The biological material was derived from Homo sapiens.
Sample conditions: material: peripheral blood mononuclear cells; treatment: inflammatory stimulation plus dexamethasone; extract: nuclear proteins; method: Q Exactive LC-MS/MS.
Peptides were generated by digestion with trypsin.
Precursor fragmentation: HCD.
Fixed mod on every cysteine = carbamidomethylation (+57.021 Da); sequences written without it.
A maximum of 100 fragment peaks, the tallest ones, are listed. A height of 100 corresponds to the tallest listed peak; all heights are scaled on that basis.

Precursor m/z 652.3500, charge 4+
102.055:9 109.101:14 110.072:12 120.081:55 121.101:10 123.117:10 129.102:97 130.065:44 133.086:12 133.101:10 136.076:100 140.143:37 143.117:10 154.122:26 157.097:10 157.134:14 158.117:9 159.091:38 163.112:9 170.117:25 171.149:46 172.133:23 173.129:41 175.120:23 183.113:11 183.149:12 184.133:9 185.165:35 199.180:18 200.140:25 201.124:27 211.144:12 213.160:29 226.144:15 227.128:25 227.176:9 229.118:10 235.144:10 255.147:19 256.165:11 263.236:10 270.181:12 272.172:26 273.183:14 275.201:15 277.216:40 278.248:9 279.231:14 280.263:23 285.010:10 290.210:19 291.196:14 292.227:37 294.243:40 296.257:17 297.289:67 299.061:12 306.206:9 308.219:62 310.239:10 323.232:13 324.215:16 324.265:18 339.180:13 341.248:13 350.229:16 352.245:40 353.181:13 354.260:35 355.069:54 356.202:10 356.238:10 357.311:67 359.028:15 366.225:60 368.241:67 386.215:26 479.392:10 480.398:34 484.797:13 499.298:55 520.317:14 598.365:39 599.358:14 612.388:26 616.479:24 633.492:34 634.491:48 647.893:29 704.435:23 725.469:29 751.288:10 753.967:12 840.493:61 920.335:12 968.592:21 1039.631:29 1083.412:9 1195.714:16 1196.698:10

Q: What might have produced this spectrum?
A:
  FSNTGEDWYVLVGVAKDLILNPR: 0.90

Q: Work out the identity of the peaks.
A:
102.055 imm E
120.081 imm F
136.076 imm Y
159.091 imm W
175.120 y1
255.147 y2-NH3
256.165 int(VGV)
270.181 int(LVG)
272.172 y2
386.215 y3
484.797 y8++
499.298 y4
520.317 y9++
598.365 y11++
612.388 y5
647.893 y12++
704.435 y13++
725.469 y6
751.288 b7
753.967 y14++
840.493 y7
920.335 b8-NH3
968.592 y8
1039.631 y9
1083.412 b9-NH3
1195.714 y11

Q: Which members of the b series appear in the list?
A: b7.

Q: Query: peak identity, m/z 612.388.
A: The identity of the m/z 612.388 peak is y5: the last 5 residues (ILNPR), charge 1+.